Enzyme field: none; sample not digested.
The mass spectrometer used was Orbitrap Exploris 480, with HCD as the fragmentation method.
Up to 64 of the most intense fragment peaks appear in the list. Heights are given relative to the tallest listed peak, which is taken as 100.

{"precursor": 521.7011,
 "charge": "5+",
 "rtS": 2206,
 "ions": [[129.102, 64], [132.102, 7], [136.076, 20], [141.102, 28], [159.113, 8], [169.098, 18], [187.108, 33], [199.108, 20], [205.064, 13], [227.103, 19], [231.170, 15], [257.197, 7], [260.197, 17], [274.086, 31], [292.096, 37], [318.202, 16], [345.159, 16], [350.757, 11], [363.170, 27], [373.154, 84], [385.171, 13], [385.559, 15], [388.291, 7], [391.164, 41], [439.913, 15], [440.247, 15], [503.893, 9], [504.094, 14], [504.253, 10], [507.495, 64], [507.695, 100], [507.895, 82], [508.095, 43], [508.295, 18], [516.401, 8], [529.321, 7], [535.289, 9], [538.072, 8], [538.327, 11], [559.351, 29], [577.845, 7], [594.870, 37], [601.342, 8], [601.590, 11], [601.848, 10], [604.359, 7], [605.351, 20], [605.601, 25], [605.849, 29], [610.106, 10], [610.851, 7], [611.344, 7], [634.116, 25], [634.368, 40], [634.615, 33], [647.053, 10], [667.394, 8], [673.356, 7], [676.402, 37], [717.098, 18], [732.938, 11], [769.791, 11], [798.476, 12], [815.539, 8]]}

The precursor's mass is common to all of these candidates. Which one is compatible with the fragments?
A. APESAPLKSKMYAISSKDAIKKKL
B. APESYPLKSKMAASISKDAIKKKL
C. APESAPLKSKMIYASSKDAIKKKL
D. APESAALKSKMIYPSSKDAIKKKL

C
Looking at matched b and y ions, we get 14 for A, 8 for B, 16 for C and 10 for D.

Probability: 0.99
Fragment assignments: 132.102 is y1 | 260.197 is y2 | 388.291 is y3 | 350.757 is y6²⁺ | 815.539 is y7 | 559.351 is y10²⁺ | 594.870 is y11²⁺ | 676.402 is y12²⁺ | 732.938 is y13²⁺ | 798.476 is y14²⁺ | 604.359 is y16³⁺ | 647.053 is y17³⁺ | 717.098 is y19³⁺ | 769.791 is y21³⁺ | 507.495 is y23⁵⁺ | 169.098 is b2 | 385.171 is b4 | 667.394 is y12-H2O²⁺ | 141.102 is a2 | 136.076 is Imm-Y | 507.695 is y23⁵⁺ M+1 | 507.895 is y23⁵⁺ M+2 | 508.095 is y23⁵⁺ M+3